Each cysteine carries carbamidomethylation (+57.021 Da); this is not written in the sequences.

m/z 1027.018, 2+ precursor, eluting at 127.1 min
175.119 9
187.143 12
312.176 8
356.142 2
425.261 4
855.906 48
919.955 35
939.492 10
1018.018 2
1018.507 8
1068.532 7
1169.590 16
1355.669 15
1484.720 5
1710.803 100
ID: TLKPEEWTEGNETLLHR, 99%
Mods: none
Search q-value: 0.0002
From protein: 33 kDa chaperonin (hslO, Q88R81)
Residues: 199-215
Precursor neutral mass: 2052.021 Da
Order not shown by the fragments: T1-L2, P4-E5, G10-L14
Ions assigned:
mz,ion
1710.803,y14
855.906,y14^2
919.955,y15^2
1169.590,y10
1355.669,y11
187.143,a2
939.492,y8
175.119,y1
312.176,y2
1018.507,p-NH3^2
1068.532,y9
1484.720,y12
425.261,y3
1018.018,p-H2O^2
356.142,int(PEE)

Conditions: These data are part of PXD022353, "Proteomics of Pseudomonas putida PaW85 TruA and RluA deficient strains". Material from Pseudomonas putida KT2440 was analysed. Sample conditions: strain: PaW85 (KT2440 isogenic); material: whole cells; genotype: truA deletion; medium: M9 glucose + casamino acids; time: mid-log phase. The enzyme used for digestion was trypsin. Instrument of acquisition: LTQ Orbitrap XL.